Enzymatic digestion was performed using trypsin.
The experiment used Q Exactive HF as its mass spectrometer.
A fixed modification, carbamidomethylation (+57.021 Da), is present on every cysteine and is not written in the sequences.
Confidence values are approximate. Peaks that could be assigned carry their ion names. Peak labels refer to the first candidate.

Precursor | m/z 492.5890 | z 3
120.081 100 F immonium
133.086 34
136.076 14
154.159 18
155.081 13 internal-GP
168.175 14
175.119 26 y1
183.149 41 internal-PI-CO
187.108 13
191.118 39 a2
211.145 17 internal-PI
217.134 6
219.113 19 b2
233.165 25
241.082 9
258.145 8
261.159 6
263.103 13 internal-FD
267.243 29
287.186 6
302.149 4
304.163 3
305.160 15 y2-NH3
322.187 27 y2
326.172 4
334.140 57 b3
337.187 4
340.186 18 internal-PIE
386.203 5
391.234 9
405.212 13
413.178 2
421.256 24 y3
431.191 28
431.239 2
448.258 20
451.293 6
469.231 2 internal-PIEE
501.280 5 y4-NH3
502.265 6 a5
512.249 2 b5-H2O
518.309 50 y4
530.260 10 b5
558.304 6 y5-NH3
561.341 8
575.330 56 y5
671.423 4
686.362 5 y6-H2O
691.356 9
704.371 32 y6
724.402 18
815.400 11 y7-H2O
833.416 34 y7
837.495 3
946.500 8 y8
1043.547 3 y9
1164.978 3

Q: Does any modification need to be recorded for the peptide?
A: None to report.

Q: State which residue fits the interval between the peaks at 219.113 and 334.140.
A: A gap of 115.027 fits aspartate (D), residue mass 115.027.

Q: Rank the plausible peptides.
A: AFDVPIEEGPVFR (high, 99%)

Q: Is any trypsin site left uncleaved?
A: None present.

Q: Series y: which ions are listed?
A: y1, y2, y3, y4, y5, y6, y7, y8 and y9.